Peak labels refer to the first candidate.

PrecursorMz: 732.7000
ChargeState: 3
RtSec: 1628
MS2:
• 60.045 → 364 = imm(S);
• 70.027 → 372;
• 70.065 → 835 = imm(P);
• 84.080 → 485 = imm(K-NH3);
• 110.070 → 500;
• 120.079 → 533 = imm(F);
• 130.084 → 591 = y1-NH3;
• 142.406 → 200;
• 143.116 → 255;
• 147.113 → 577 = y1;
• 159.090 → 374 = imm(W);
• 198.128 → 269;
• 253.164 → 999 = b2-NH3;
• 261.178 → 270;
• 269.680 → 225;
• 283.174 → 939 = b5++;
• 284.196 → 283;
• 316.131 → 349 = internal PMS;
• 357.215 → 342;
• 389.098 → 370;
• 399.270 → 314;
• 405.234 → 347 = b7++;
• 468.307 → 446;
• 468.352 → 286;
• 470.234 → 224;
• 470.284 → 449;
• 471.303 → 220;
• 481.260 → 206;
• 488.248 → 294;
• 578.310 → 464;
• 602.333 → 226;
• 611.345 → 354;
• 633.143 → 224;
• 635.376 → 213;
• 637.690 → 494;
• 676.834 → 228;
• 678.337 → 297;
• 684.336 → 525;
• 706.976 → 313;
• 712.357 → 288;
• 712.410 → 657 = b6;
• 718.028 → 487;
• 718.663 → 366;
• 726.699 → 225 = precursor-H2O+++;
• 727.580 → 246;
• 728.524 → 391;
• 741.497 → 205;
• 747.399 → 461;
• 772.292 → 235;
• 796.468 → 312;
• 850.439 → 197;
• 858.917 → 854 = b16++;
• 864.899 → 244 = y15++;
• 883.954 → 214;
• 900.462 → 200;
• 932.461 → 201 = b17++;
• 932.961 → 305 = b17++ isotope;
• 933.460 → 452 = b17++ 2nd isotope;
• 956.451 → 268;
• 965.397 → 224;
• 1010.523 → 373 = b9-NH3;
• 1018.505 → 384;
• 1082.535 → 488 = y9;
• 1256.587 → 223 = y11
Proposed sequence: LRPTPFPMSSPSPALDFWK and a sodium ion in place of a proton (+21.982 Da), position not fixed by the fragments
How sure: highly likely, 90%

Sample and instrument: The sample originates from Equus caballus. The sample: material: spermatozoa; method: reversed-phase UHPLC, positive ESI, Q-TOF, auto MS/MS, label-free. Protease: trypsin. The spectra were recorded with CID fragmentation.